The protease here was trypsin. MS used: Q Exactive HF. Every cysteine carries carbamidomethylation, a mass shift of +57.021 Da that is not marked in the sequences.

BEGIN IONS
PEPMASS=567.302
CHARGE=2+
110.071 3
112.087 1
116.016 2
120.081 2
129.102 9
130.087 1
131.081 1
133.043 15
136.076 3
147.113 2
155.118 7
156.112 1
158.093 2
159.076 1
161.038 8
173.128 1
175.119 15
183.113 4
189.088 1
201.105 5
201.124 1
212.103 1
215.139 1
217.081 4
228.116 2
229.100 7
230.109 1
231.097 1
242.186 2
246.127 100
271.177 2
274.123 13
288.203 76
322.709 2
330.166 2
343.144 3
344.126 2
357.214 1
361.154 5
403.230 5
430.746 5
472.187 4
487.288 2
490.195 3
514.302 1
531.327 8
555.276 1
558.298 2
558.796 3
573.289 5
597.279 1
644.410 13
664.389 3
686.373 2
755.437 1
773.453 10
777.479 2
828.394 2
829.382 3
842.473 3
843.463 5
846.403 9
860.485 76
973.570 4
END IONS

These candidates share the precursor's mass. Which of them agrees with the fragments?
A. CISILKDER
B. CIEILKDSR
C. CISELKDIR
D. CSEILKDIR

C; CISELKDIR.

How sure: very high, 99%
Annotation: 246.127 a2; 860.485 y7; 288.203 y2; 133.043 a1; 175.119 y1; 274.123 b2; 644.410 y5; 773.453 y6; 846.403 b7; 531.327 y4; 403.230 y3; 430.746 y7++; 843.463 y7-NH3; 361.154 b3; 183.113 internal IS-H2O; 973.570 y8; 217.081 internal SE; 472.187 b4-H2O; 343.144 b3-H2O; 842.473 y7-H2O; 490.195 b4; 829.382 b7-NH3; 558.796 prec-NH3++; 158.093 y1-NH3; 558.298 prec-H2O++; 271.177 y2-NH3; 828.394 b7-H2O; 330.166 internal ISE; 487.288 y8++; 242.186 internal LK; 322.709 y5++; 357.214 internal LKD; 201.124 internal IS; 189.088 internal SE-CO; 755.437 y6-H2O; 173.128 internal IS-CO; 112.087 R-NH3 immonium; 514.302 y4-NH3